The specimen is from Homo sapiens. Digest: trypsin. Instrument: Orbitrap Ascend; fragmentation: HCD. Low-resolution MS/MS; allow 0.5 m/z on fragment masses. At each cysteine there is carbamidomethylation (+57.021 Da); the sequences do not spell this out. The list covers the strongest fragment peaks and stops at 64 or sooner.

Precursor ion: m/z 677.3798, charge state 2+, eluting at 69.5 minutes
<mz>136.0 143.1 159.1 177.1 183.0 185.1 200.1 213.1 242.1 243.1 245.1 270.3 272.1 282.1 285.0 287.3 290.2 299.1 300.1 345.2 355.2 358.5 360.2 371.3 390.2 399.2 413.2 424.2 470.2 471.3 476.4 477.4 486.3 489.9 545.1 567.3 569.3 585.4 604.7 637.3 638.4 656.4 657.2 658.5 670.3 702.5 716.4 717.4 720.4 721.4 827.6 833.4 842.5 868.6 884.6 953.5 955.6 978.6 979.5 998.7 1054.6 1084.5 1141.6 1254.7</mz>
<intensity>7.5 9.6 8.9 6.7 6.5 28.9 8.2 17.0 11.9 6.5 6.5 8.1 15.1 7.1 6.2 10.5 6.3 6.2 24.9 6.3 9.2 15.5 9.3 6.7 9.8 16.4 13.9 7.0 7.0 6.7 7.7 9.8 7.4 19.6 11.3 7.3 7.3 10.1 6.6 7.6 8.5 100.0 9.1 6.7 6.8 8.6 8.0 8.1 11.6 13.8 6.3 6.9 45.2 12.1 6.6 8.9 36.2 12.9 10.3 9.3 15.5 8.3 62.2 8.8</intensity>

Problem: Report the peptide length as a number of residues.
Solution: 12 amino acid residues.

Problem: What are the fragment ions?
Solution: 159.1 = imm(W), 185.1 = y1 or a2, 213.1 = b2, 242.1 = y2, 270.3 = b3, 282.1 = y3-NH3, 299.1 = y3, 371.3 = a4, 399.2 = b4, 656.4 = y6, 670.3 = a6, 842.5 = y7, 955.6 = y8, 1084.5 = y9, 1141.6 = y10, 1254.7 = y11

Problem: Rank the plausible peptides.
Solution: VLGELWPLFGGR(+10.01) (very strong)

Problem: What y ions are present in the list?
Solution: y2, y3, y6, y7, y8, y9, y10 and y11.

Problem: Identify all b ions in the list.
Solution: b2, b3 and b4.

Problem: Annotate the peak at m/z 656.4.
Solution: The identity of the m/z 656.4 peak is y6: the last 6 residues (PLFGGR), charge 1+.

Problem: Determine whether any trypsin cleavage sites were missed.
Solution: The peptide contains none.